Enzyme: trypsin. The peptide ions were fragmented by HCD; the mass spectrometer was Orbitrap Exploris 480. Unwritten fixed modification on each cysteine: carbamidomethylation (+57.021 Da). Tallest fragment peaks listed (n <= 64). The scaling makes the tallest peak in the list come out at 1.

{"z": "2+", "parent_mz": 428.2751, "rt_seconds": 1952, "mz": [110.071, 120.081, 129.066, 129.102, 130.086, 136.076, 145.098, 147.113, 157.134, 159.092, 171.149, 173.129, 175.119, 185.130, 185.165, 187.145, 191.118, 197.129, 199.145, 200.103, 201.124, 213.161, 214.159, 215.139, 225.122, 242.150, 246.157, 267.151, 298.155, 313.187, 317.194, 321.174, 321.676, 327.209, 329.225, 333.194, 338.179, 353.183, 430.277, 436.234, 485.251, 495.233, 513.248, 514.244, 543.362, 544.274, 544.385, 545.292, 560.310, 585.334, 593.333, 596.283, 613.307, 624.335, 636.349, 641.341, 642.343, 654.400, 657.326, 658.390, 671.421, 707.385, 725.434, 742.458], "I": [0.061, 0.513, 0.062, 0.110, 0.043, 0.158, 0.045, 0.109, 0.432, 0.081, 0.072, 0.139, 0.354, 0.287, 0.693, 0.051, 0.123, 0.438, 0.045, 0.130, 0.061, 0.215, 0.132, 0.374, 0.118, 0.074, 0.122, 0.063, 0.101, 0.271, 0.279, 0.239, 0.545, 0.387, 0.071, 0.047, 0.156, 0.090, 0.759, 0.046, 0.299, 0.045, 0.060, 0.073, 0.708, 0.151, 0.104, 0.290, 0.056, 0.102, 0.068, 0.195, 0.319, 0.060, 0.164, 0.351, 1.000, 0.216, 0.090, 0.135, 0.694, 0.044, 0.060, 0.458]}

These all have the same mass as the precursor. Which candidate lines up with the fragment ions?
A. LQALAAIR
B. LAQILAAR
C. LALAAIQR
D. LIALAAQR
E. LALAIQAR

The answer is LAQILAAR, option B.

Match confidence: 99%
Peaks accounted for:
175.119,y1 +R
246.157,y2 +A
317.194,y3 +A
430.277,y4 +L
543.362,y5 +I
671.421,y6 +Q
742.458,y7 +A
185.130,b2 +LA
313.187,b3 +Q
654.400,y6-NH3
725.434,y7-NH3
157.134,a2